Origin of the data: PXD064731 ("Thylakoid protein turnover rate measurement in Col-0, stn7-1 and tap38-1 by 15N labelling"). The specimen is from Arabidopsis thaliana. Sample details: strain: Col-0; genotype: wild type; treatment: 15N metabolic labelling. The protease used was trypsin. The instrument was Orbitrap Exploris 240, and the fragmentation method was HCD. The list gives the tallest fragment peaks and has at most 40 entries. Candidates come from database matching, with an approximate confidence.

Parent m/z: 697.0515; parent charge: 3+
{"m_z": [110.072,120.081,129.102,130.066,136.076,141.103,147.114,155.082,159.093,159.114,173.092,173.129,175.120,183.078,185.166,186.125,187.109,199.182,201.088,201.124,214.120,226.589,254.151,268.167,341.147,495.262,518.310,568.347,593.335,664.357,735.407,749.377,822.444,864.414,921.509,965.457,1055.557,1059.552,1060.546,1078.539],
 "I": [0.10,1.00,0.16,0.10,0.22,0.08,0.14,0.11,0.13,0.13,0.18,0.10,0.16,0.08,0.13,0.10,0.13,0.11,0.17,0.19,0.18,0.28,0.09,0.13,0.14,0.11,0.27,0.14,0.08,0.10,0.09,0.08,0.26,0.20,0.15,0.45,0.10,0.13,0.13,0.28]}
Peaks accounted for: 147.114 y1 +K; 593.335 y5; 735.407 y7 +AA; 822.444 y8 +S; 921.509 y9 +V; 568.347 b6; 1055.557 b10; 129.102 y1-H2O; 199.182 a2; 254.151 internal GVP; 341.147 internal PQD; 120.081 imm. F
ID: LIGQGVPQDFLVSAAVAEFK (confidence 90%)
PTMs: none
Calculated mass: 2088.1255 Da
Cleavages seen: 7 of 19
Neutral mass: 2088.133 Da